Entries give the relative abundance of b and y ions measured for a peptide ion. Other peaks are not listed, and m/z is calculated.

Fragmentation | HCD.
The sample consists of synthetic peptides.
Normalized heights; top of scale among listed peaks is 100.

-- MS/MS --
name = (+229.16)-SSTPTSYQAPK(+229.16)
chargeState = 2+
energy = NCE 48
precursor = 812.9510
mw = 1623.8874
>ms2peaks
Mz 473.33 Int 100 [y2+]
Mz 505.28 Int 60 [b3+]
Mz 317.20 Int 56 [b1+]
Mz 404.23 Int 52 [b2+]
Mz 376.28 Int 34 [y1+]
Mz 790.41 Int 21 [b6+]
Mz 544.37 Int 15 [y3+]
Mz 703.38 Int 11 [b5+]
Mz 953.48 Int 6 [b7+]
Mz 672.42 Int 2 [y4+]

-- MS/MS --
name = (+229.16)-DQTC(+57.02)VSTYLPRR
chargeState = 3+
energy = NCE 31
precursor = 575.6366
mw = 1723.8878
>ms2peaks
Mz 576.30 Int 100 [y9++]
Mz 175.12 Int 7 [y1+]
Mz 734.33 Int 7 [b4+]
Mz 428.27 Int 5 [y3+]
Mz 775.90 Int 5 [b11++]
Mz 574.30 Int 4 [b3+]
Mz 690.86 Int 4 [y11++]
Mz 833.40 Int 3 [b5+]
Mz 892.50 Int 3 [y7+]
Mz 214.64 Int 2 [y3++]
Mz 345.20 Int 2 [b1+]
Mz 446.75 Int 2 [y7++]
Mz 704.42 Int 2 [y5+]
Mz 805.47 Int 2 [y6+]
Mz 1021.48 Int 2 [b7+]
Mz 352.71 Int 1 [y5++]
Mz 473.26 Int 1 [b2+]
Mz 541.36 Int 1 [y4+]
Mz 920.43 Int 1 [b6+]
Mz 1184.55 Int 1 [b8+]

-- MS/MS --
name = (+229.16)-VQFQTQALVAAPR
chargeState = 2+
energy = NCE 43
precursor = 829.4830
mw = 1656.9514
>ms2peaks
Mz 457.30 Int 100 [b2+]
Mz 329.24 Int 98 [b1+]
Mz 175.12 Int 73 [y1+]
Mz 732.42 Int 51 [b4+]
Mz 1032.57 Int 51 [b7+]
Mz 604.37 Int 48 [b3+]
Mz 272.17 Int 47 [y2+]
Mz 414.25 Int 36 [y4+]
Mz 1201.67 Int 34 [y11+]
Mz 1329.73 Int 30 [y12+]
Mz 961.53 Int 26 [b6+]
Mz 926.54 Int 25 [y9+]
Mz 343.21 Int 23 [y3+]
Mz 1054.60 Int 23 [y10+]
Mz 513.31 Int 22 [y5+]
Mz 833.47 Int 21 [b5+]
Mz 1145.65 Int 20 [b8+]
Mz 825.49 Int 19 [y8+]
Mz 697.44 Int 16 [y7+]
Mz 626.40 Int 12 [y6+]

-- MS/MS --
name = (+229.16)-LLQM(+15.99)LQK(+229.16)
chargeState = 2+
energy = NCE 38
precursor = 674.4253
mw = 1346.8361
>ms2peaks
Mz 343.25 Int 100 [b1+]
Mz 456.34 Int 58 [b2+]
Mz 376.28 Int 48 [y1+]
Mz 584.40 Int 42 [b3+]
Mz 504.33 Int 32 [y2+]
Mz 617.42 Int 32 [y3+]
Mz 731.43 Int 7 [b4+]
Mz 892.51 Int 6 [y5+]
Mz 1005.60 Int 6 [y6+]
Mz 764.45 Int 5 [y4+]
Mz 844.52 Int 4 [b5+]
Mz 972.57 Int 3 [b6+]

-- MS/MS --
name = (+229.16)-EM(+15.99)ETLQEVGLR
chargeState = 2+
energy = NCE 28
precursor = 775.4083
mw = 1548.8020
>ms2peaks
Mz 444.29 Int 100 [y4+]
Mz 175.12 Int 68 [y1+]
Mz 359.21 Int 56 [b1+]
Mz 1106.52 Int 42 [b7+]
Mz 915.53 Int 37 [y8+]
Mz 635.29 Int 23 [b3+]
Mz 849.42 Int 22 [b5+]
Mz 736.34 Int 19 [b4+]
Mz 1191.60 Int 18 [y10+]
Mz 701.39 Int 17 [y6+]
Mz 1205.59 Int 17 [b8+]
Mz 345.22 Int 16 [y3+]
Mz 814.48 Int 15 [y7+]
Mz 977.48 Int 15 [b6+]
Mz 1375.70 Int 14 [b10+]
Mz 1044.57 Int 13 [y9+]
Mz 1262.61 Int 12 [b9+]
Mz 506.25 Int 10 [b2+]
Mz 573.34 Int 8 [y5+]
Mz 288.20 Int 5 [y2+]

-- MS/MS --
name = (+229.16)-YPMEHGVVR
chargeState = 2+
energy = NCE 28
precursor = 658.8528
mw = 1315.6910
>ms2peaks
Mz 393.23 Int 100 [b1+]
Mz 924.47 Int 78 [y8+]
Mz 567.34 Int 37 [y5+]
Mz 175.12 Int 32 [y1+]
Mz 472.73 Int 31 [b6++]
Mz 750.37 Int 26 [b4+]
Mz 522.26 Int 17 [b7++]
Mz 571.80 Int 10 [b8++]
Mz 444.22 Int 9 [b5++]
Mz 1142.59 Int 8 [b8+]
Mz 462.74 Int 6 [y8++]
Mz 621.33 Int 6 [b3+]
Mz 430.28 Int 5 [y4+]
Mz 1043.52 Int 5 [b7+]
Mz 490.29 Int 3 [b2+]
Mz 887.43 Int 3 [b5+]
Mz 944.45 Int 3 [b6+]
Mz 274.19 Int 2 [y2+]
Mz 373.26 Int 2 [y3+]
Mz 827.42 Int 2 [y7+]

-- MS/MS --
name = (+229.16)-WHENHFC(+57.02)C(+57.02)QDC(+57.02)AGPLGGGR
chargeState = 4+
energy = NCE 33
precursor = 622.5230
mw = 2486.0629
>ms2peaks
Mz 613.34 Int 100 [y7+]
Mz 346.18 Int 98 [y4+]
Mz 556.32 Int 86 [y6+]
Mz 822.34 Int 62 [b10++]
Mz 459.27 Int 50 [y5+]
Mz 278.66 Int 47 [y6++]
Mz 684.38 Int 36 [y8+]
Mz 548.56 Int 34 [b10+++]
Mz 620.78 Int 32 [b7++]
Mz 175.12 Int 22 [y1+]
Mz 700.79 Int 18 [b8++]
Mz 966.38 Int 18 [b13++]
Mz 467.23 Int 16 [b5++]
Mz 764.82 Int 16 [b9++]
Mz 796.39 Int 15 [b4+]
Mz 540.76 Int 14 [b6++]
Mz 902.35 Int 12 [b11++]
Mz 553.31 Int 11 [b2+]
Mz 933.45 Int 11 [b5+]
Mz 510.22 Int 10 [b9+++]
Mz 844.41 Int 10 [y9+]
Mz 307.17 Int 9 [y7++]
Mz 682.35 Int 8 [b3+]
Mz 289.16 Int 7 [y3+]
Mz 416.25 Int 6 [b1+]
Mz 903.37 Int 5 [y16++]
Mz 937.87 Int 5 [b12++]
Mz 959.44 Int 5 [y10+]
Mz 1080.52 Int 5 [b6+]
Mz 341.68 Int 3 [b3++]

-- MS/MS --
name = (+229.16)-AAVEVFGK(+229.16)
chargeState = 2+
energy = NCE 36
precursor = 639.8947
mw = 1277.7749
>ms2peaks
Mz 600.36 Int 100 [b4+]
Mz 372.24 Int 74 [b2+]
Mz 580.37 Int 73 [y3+]
Mz 699.42 Int 60 [b5+]
Mz 301.21 Int 53 [b1+]
Mz 433.30 Int 50 [y2+]
Mz 808.48 Int 50 [y5+]
Mz 471.31 Int 48 [b3+]
Mz 679.43 Int 45 [y4+]
Mz 978.58 Int 43 [y7+]
Mz 907.55 Int 33 [y6+]
Mz 846.49 Int 24 [b6+]
Mz 376.28 Int 20 [y1+]
Mz 903.51 Int 10 [b7+]

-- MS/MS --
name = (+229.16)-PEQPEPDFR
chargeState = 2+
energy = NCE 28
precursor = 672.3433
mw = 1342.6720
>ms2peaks
Mz 322.19 Int 100 [y2+]
Mz 1022.50 Int 21 [b7+]
Mz 534.27 Int 8 [y4+]
Mz 584.32 Int 8 [b3+]
Mz 810.42 Int 7 [b5+]
Mz 456.27 Int 6 [b2+]
Mz 175.12 Int 4 [y1+]
Mz 760.36 Int 2 [y6+]
Mz 888.42 Int 1 [y7+]

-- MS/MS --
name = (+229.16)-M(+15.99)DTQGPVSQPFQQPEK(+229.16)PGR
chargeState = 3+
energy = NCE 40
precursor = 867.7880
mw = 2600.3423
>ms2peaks
Mz 912.55 Int 100 [y6+]
Mz 1412.78 Int 70 [y10+]
Mz 778.36 Int 65 [b5+]
Mz 329.19 Int 53 [y3+]
Mz 706.90 Int 35 [y10++]
Mz 686.45 Int 31 [y4+]
Mz 456.78 Int 22 [y6++]
Mz 721.34 Int 22 [b4+]
Mz 1168.66 Int 22 [y8+]
Mz 175.12 Int 20 [y1+]
Mz 1040.60 Int 20 [y7+]
Mz 343.73 Int 18 [y4++]
Mz 1315.73 Int 16 [y9+]
Mz 492.23 Int 11 [b2+]
Mz 593.28 Int 9 [b3+]
Mz 974.48 Int 9 [b7+]
Mz 1627.88 Int 9 [y12+]
Mz 815.49 Int 7 [y5+]
Mz 377.21 Int 6 [b1+]
Mz 1189.57 Int 6 [b9+]
Mz 584.84 Int 5 [y8++]
Mz 814.44 Int 5 [y12++]
Mz 1061.51 Int 5 [b8+]
Mz 165.10 Int 4 [y3++]
Mz 520.81 Int 4 [y7++]
Mz 941.01 Int 4 [y15++]
Mz 1540.84 Int 4 [y11+]
Mz 232.14 Int 3 [y2+]
Mz 770.93 Int 3 [y11++]
Mz 1055.57 Int 3 [y17++]
Mz 875.41 Int 2 [b6+]
Mz 1005.04 Int 2 [y16++]
Mz 1726.94 Int 2 [y13+]
Mz 1881.02 Int 2 [y15+]
Mz 1113.08 Int 1 [y18++]

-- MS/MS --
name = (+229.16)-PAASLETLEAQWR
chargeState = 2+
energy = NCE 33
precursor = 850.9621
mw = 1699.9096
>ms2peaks
Mz 560.29 Int 100 [y4+]
Mz 398.26 Int 82 [b2+]
Mz 175.12 Int 80 [y1+]
Mz 469.30 Int 72 [b3+]
Mz 798.46 Int 59 [b6+]
Mz 903.47 Int 50 [y7+]
Mz 556.33 Int 47 [b4+]
Mz 1141.63 Int 47 [b9+]
Mz 899.50 Int 44 [b7+]
Mz 1232.63 Int 37 [y10+]
Mz 669.41 Int 32 [b5+]
Mz 1303.66 Int 30 [y11+]
Mz 1212.67 Int 29 [b10+]
Mz 1012.59 Int 25 [b8+]
Mz 1032.51 Int 24 [y8+]
Mz 1145.59 Int 22 [y9+]
Mz 361.20 Int 16 [y2+]
Mz 1340.73 Int 16 [b11+]
Mz 689.34 Int 14 [y5+]
Mz 1374.70 Int 14 [y12+]
Mz 802.42 Int 12 [y6+]
Mz 327.22 Int 5 [b1+]

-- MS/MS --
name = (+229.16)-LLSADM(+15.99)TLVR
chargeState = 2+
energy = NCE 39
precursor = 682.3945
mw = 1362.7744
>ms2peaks
Mz 175.12 Int 100 [y1+]
Mz 729.43 Int 92 [b5+]
Mz 343.25 Int 85 [b1+]
Mz 456.34 Int 45 [b2+]
Mz 387.27 Int 27 [y3+]
Mz 635.35 Int 23 [y5+]
Mz 543.37 Int 21 [b3+]
Mz 614.41 Int 21 [b4+]
Mz 488.32 Int 15 [y4+]
Mz 274.19 Int 10 [y2+]